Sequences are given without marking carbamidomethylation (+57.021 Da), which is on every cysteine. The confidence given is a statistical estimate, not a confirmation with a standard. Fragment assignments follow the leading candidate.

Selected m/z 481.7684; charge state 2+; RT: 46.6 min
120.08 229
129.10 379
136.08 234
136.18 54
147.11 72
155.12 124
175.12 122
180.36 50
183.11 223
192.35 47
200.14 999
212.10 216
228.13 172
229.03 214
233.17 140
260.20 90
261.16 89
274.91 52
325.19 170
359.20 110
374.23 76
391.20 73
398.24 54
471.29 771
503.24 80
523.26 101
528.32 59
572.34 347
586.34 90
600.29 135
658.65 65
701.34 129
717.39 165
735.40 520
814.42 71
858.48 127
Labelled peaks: {"147.11": "y1", "260.20": "y2", "374.23": "y3", "471.29": "y4", "572.34": "y5", "735.40": "y6", "228.13": "b2", "391.20": "b3", "129.10": "y1-H2O", "717.39": "y6-H2O", "359.20": "y6-H2O(2+)", "200.14": "a2", "212.10": "int PN", "325.19": "int PNI", "136.08": "immonium Y"}
Candidate: NLYTPNIK [0.99]
Chemical formula: C44H71N11O13
Share of listed intensity explained: 66%
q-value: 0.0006
Measured neutral mass: 961.522 Da
Order not shown by the fragments: N1-L2

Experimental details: The sample was taken from Homo sapiens. Recorded for this sample: material: frontal cortex; clinical group: Alzheimer's disease. Proteolytic enzyme: trypsin. Instrument: Orbitrap Eclipse (fragmentation by HCD).